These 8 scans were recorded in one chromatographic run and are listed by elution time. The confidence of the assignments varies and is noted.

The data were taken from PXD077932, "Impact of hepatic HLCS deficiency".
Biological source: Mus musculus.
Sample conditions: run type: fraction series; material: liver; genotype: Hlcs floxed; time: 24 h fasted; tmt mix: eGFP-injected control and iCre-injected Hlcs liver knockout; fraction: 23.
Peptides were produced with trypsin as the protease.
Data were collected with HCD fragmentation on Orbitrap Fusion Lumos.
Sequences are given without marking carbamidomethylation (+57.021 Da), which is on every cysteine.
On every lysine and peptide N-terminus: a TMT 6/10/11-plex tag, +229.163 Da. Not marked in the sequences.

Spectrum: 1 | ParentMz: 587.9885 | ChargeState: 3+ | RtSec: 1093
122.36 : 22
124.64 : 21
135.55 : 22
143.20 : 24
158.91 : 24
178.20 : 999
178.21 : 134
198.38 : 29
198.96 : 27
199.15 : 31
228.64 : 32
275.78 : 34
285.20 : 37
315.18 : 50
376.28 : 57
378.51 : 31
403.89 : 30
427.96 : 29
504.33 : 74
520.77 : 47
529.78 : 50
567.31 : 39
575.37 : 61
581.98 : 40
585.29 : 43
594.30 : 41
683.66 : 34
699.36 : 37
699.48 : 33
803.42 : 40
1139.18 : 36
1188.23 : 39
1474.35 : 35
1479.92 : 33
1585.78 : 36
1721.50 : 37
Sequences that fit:
- RNESPGTSEAQK [90%]
Elemental formula: C67[13C]8H126N20[15N]2O26; Mass error: +0.8 ppm; Bonds covered: 5 of 11
Annotated peaks: [(504.33, "y2"), (575.37, "y3"), (376.28, "y1"), (529.78, "b8(2+)"), (315.18, "b3(2+)"), (520.77, "b8-18(2+)"), (585.29, "b9-18(2+)"), (594.30, "b9(2+)"), (581.98, "p-18(3+)"), (699.36, "b4-17")]

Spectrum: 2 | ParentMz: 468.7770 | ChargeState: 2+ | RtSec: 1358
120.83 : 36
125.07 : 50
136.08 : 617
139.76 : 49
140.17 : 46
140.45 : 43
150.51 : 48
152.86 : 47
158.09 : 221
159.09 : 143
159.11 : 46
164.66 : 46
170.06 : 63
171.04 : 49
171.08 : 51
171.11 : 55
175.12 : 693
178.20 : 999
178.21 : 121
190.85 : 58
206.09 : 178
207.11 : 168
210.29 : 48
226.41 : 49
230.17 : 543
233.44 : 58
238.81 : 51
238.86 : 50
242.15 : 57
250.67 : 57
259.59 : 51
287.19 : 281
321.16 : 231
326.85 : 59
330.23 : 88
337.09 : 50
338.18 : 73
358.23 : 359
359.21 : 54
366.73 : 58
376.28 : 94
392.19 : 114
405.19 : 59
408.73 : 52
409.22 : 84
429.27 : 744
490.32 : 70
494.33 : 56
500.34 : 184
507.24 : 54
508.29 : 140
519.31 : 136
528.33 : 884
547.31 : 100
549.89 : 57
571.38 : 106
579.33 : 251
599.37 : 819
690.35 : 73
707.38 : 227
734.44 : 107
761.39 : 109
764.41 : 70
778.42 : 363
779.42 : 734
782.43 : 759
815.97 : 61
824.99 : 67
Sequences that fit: unassigned

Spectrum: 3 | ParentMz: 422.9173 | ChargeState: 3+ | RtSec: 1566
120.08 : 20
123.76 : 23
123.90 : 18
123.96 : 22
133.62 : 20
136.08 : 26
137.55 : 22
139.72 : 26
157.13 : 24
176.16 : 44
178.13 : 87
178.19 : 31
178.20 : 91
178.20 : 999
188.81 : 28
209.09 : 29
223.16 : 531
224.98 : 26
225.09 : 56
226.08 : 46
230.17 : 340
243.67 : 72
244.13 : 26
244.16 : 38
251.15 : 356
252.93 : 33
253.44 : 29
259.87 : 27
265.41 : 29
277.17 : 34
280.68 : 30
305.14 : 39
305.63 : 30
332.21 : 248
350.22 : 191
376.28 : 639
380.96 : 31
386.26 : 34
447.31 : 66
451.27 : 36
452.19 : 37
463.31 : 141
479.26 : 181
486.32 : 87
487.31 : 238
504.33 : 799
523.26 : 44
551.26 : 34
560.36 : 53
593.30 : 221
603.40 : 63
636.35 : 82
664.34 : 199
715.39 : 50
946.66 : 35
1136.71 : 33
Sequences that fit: no peptide assigned

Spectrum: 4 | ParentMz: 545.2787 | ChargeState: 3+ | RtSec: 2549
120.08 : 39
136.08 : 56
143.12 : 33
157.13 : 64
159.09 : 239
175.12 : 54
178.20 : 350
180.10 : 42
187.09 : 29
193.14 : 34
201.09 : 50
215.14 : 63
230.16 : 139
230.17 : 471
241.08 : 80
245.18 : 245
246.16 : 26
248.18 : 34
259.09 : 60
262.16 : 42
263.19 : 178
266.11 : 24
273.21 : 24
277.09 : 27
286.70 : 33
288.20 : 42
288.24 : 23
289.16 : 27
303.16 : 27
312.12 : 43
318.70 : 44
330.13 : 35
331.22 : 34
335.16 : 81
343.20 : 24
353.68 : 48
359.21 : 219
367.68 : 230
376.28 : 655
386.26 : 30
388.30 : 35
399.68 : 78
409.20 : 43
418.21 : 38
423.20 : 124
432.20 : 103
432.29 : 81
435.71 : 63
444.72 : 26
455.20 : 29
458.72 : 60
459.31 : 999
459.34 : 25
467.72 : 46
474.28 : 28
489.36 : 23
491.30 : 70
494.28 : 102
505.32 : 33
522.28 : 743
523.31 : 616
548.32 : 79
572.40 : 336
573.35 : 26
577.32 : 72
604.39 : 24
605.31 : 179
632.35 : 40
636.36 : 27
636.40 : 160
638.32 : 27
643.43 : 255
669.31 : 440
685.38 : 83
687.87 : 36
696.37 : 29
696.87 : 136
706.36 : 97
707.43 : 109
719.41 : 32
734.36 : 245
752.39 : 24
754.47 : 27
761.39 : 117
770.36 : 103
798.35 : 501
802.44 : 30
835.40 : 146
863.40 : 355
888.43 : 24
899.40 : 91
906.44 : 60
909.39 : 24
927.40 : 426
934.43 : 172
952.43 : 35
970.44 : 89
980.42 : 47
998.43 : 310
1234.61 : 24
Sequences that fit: unassigned

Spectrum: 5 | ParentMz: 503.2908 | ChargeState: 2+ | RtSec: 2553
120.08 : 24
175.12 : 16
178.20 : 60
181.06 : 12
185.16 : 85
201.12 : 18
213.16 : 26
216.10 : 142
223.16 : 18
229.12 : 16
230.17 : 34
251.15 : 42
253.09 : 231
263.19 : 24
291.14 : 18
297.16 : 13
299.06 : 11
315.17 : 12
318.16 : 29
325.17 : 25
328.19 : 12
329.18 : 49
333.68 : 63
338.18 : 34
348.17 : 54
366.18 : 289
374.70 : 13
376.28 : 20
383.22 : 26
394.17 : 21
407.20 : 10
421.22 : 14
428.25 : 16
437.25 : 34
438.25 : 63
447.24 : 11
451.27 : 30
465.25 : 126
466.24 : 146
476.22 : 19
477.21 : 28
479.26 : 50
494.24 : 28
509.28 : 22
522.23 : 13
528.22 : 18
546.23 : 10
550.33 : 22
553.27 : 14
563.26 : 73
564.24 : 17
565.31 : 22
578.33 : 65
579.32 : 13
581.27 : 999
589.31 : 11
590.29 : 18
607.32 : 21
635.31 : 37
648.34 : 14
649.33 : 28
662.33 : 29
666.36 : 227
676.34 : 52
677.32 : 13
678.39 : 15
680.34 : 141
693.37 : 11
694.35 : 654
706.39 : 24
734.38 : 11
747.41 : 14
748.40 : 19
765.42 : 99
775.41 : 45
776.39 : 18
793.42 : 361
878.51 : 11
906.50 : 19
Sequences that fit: no reliable match

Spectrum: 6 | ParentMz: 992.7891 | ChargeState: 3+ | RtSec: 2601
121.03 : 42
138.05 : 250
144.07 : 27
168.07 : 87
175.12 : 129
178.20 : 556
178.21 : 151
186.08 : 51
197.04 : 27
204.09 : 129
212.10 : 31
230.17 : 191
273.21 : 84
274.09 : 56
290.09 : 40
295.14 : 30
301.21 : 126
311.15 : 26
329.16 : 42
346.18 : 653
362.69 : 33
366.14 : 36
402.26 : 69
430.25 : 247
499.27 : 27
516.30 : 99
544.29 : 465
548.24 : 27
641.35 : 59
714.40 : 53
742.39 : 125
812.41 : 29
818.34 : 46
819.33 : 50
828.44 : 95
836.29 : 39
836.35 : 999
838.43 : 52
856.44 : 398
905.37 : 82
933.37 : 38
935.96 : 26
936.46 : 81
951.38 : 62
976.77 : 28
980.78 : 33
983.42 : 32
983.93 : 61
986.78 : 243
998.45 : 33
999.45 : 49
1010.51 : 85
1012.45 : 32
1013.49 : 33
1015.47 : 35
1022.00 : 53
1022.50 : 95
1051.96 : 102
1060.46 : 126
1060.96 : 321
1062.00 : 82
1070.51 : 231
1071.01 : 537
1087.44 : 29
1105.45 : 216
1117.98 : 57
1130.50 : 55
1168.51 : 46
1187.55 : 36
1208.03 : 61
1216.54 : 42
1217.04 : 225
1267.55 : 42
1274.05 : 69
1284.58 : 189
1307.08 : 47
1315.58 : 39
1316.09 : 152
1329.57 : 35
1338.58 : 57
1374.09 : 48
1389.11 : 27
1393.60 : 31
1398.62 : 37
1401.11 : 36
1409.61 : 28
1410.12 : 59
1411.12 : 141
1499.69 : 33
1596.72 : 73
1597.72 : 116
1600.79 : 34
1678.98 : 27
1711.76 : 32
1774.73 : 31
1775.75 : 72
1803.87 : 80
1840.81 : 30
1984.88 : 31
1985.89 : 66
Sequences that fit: none found

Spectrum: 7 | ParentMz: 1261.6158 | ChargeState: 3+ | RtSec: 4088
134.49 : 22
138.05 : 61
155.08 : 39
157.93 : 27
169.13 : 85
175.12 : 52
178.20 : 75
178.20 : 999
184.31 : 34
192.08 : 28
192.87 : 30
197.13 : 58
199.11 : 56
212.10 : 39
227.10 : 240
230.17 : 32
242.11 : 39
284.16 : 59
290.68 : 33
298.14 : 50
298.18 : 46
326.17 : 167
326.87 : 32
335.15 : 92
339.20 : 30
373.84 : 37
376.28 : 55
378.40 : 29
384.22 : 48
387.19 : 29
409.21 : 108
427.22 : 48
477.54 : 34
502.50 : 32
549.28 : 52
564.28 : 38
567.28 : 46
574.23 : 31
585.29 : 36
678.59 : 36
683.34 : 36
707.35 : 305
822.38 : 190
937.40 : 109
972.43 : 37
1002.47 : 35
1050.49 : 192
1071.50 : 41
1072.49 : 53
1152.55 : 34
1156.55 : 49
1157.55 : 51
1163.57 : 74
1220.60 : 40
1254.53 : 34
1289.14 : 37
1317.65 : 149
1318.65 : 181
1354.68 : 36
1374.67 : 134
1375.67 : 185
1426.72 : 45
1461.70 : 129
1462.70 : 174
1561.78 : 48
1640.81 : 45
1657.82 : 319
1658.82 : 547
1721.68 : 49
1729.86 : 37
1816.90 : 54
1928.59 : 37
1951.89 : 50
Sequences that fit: unknown

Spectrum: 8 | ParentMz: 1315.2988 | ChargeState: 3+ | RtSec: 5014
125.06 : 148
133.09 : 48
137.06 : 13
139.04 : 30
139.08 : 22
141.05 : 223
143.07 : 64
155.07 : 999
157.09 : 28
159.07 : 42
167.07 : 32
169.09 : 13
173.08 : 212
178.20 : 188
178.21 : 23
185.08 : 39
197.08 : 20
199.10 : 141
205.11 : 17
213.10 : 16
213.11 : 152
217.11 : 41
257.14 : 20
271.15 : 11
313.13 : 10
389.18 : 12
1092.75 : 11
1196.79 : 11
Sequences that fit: not identified